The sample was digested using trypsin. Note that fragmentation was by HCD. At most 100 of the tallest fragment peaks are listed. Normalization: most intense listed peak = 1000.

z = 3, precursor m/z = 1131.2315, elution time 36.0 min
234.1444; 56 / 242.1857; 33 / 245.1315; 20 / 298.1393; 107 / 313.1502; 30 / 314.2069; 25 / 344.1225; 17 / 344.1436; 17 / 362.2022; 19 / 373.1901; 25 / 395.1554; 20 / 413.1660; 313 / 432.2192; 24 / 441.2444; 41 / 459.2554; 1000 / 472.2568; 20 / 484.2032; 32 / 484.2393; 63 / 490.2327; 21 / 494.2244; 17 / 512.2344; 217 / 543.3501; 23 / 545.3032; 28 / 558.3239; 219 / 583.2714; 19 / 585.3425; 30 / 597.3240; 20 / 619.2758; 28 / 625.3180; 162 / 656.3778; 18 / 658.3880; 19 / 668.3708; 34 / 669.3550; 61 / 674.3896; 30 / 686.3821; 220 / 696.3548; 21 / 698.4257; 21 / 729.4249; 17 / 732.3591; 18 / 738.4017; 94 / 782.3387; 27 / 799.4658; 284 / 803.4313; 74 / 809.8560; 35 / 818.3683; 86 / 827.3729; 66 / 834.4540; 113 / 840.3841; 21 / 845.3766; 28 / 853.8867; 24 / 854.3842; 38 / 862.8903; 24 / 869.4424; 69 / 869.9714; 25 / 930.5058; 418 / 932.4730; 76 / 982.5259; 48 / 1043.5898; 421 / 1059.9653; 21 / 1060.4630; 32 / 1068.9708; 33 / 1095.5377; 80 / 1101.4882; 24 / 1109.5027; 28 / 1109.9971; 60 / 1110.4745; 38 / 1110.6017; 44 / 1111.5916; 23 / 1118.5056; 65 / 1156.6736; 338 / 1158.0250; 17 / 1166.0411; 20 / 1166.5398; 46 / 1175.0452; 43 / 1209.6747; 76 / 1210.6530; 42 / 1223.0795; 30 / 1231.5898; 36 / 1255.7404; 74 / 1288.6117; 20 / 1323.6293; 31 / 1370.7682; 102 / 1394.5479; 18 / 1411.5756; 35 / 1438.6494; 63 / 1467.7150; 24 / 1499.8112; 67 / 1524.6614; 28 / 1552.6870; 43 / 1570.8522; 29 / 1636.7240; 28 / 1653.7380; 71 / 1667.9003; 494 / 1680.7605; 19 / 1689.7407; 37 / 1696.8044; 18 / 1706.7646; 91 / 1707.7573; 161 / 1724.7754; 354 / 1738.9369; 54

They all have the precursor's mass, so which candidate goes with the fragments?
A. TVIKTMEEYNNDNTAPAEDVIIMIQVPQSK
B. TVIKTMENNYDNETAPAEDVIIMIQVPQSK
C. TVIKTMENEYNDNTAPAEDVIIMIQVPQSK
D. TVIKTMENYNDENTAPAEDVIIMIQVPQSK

The answer is A, TVIKTMEEYNNDNTAPAEDVIIMIQVPQSK. Series b and y, matched ions: 34 for A, 30 for B, 32 for C and 31 for D.

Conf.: 99%
Peak labels: 234.1444 y2, 242.1857 int IK, 245.1315 int IM, 298.1393 int PAE, 313.1502 int PQS, 314.2069 b3, 344.1436 int EDV, 362.2022 y3, 373.1901 int MIQ, 413.1660 int PAED, 441.2444 y4-H2O, 459.2554 y4, 472.2568 int MIQV, 490.2327 int KTME, 512.2344 int PAEDV, 543.3501 b5, 558.3239 y5, 625.3180 int PAEDVI, 656.3778 b6-H2O, 668.3708 y6-H2O, 669.3550 y6-NH3, 674.3896 b6, 686.3821 y6, 799.4658 y7, 803.4313 b7, 818.3683 b14-H2O(2+), 827.3729 b14(2+), 834.4540 y15(2+), 853.8867 b15-H2O(2+), 854.3842 b15-NH3(2+), 862.8903 b15(2+), 869.9714 y16(2+), 930.5058 y8, 932.4730 b8, 1043.5898 y9, 1059.9653 b19-H2O(2+), 1060.4630 b19-NH3(2+), 1068.9708 b19(2+), 1095.5377 b9, 1109.5027 b20-H2O(2+), 1109.9971 b20-NH3(2+), 1118.5056 b20(2+), 1156.6736 y10, 1166.0411 b21-H2O(2+), 1166.5398 b21-NH3(2+), 1175.0452 b21(2+), 1223.0795 b22-NH3(2+), 1231.5898 b22(2+), 1255.7404 y11, 1323.6293 b11, 1370.7682 y12, 1438.6494 b12, 1499.8112 y13, 1552.6870 b13, 1570.8522 y14, 1636.7240 b14-NH3, 1653.7380 b14, 1667.9003 y15, 1706.7646 b15-H2O, 1707.7573 b15-NH3, 1724.7754 b15, 1738.9369 y16